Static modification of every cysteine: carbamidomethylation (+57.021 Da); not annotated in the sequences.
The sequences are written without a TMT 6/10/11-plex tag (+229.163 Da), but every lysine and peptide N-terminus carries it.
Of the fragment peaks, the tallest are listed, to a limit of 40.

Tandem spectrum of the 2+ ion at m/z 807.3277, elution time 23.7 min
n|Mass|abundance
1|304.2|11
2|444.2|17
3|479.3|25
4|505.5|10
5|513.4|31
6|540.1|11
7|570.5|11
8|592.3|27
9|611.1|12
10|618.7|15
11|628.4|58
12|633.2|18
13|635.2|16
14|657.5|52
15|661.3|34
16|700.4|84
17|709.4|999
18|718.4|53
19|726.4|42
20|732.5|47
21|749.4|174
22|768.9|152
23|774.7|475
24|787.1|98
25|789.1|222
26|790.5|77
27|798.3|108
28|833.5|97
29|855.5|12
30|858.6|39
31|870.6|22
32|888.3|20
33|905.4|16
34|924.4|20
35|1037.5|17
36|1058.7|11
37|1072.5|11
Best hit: TLS(ph)DES(ph)LCSGR, probability 0.85
Mods: phosphorylation on S3 and phosphorylation on S6 | Formula: C55[13C]4H103N16[15N]O29P2S | Monoisotopic mass: 1612.6408 Da | Mass error: +0.0 ppm | Explained intensity: 15% | Bond coverage: 3 of 10 | Taxon: Homo sapiens | Order not shown by the fragments: T1-D4, E5-S6, C8-R11
Labelled peaks: p-H2O(2+) at 798.3; y7-H3PO4 at 790.5; b4-H3PO4 at 628.4; b4 at 726.4; y6-H3PO4 at 661.3; b3-H3PO4 at 513.4; y5 at 592.3; y4 at 479.3; b6-H3PO4 at 924.4; b7-H3PO4 at 1037.5; y8-H3PO4 at 905.4; y9-H3PO4 at 1072.5

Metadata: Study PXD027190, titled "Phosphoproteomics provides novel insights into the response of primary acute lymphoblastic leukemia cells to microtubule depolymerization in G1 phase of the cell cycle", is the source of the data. The sample was sourced from Homo sapiens. The study asks which protein expression and phosphorylation changes follow microtubule depolymerization by vincristine in G1-phase primary acute lymphoblastic leukemia cells. Elutriated G1 cells were treated with vehicle or vincristine for 12 h, with or without palbociclib pretreatment to block death induction, in biological triplicate and measured by TMT-multiplexed phosphoproteomics and total proteomics. Sample details: strain: ALL-5 primary acute lymphoblastic leukemia cells; material: cells (G1 phase, elutriated); health: acute lymphoblastic leukemia; medium: Iscove's Modified Dulbecco's Medium with supplements; extract: phosphopeptide enriched (TiO2 and Fe-NTA). enzyme=trypsin. Acquisition was done on Orbitrap Fusion Lumos. Fragment m/z values are accurate only to about 0.5.